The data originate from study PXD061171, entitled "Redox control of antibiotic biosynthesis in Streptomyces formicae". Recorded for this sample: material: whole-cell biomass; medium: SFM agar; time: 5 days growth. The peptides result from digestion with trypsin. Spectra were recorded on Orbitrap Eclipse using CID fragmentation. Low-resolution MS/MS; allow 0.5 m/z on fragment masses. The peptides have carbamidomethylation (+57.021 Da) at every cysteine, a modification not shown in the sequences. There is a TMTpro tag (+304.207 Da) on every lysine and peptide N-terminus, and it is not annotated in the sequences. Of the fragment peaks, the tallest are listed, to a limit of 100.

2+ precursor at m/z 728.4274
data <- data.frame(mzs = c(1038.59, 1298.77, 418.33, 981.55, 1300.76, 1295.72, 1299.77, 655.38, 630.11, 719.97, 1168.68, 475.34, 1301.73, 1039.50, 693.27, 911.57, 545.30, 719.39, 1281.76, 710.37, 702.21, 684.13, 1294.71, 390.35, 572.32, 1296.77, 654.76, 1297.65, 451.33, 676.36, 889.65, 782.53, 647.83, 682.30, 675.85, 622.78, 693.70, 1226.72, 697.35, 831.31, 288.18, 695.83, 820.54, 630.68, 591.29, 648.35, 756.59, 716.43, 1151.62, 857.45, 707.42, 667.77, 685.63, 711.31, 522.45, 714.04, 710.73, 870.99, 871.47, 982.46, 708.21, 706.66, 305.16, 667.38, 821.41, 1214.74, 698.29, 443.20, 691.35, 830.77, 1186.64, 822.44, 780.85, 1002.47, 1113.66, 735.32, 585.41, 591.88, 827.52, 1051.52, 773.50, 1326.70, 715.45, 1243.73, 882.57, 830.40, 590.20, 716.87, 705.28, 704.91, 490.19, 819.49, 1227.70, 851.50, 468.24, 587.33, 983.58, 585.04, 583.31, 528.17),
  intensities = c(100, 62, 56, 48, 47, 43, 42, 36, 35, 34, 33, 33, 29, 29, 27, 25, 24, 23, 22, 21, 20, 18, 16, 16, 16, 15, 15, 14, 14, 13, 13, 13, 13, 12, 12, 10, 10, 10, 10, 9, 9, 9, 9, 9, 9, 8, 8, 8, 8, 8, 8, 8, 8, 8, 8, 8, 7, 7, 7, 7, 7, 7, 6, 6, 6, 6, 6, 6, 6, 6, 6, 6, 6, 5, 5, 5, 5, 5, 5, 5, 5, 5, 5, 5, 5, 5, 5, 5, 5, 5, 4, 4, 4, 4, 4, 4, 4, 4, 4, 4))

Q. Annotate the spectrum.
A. 288.18: y2+; 545.30: y4+; 981.55: y8+; 1038.59: y9+; 418.33: b1+; 475.34: b2+; 572.32: b3+; 782.53: b5+; 911.57: b6+; 1168.68: b8+; 1281.76: b9+; 1151.62: b8-NH3+; 390.35: a1+; 719.39: precursor-H2O++; 982.46: y8+ 13C; 1039.50: y9+ 13C

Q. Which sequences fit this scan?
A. LGPPLEQELR
Match confidence: almost certain
Close rivals: none found

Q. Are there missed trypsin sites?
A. No.

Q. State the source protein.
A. N-formylglutamate deformylase (KY5_3630c, A0A291QAR8), residues 50 to 59.

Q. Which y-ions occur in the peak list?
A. y2, y4, y8 and y9.

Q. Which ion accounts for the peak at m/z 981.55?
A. At m/z 981.55: y8+, corresponding to the last 8 residues (PPLEQELR), charge 1+.